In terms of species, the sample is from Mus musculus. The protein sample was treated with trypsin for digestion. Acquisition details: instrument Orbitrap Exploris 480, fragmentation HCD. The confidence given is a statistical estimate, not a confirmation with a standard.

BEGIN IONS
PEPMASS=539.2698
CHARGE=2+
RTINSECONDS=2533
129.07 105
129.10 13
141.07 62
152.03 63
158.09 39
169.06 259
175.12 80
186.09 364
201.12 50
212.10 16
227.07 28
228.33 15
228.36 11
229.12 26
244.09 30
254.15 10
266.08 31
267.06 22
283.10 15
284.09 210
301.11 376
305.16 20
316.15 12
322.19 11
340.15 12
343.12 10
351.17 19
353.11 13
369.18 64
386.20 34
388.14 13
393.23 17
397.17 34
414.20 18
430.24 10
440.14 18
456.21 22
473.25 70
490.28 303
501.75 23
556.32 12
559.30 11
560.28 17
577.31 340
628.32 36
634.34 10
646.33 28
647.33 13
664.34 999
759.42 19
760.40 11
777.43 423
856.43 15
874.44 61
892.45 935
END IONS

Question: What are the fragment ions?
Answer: 175.12 -> y1 +R, 322.19 -> y2 +F, 393.23 -> y3 +A, 490.28 -> y4 +P, 577.31 -> y5 +S, 664.34 -> y6 +S, 777.43 -> y7 +L, 892.45 -> y8 +D, 186.09 -> b2 +GQ, 301.11 -> b3 +D, 414.20 -> b4 +L, 305.16 -> y2-NH3, 473.25 -> y4-NH3, 559.30 -> y5-H2O, 560.28 -> y5-NH3, 646.33 -> y6-H2O, 759.42 -> y7-H2O, 760.40 -> y7-NH3, 874.44 -> y8-H2O, 501.75 -> y9-H2O^2+, 169.06 -> b2-NH3, 283.10 -> b3-H2O, 284.09 -> b3-NH3, 397.17 -> b4-NH3, 158.09 -> a2, 386.20 -> a4, 201.12 -> internal LS, 229.12 -> internal DL, 244.09 -> internal QD

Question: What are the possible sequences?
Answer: GQDLSSPAFR
Confidence: 0.99
Also possible: n/a

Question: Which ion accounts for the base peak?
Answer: m/z 664.34, ion y6, the last 6 residues (SSPAFR), charge 1+.

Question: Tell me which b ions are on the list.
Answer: b2, b3 and b4.

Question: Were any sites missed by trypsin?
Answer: The peptide contains none.

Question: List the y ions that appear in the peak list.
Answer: y1, y2, y3, y4, y5, y6, y7 and y8.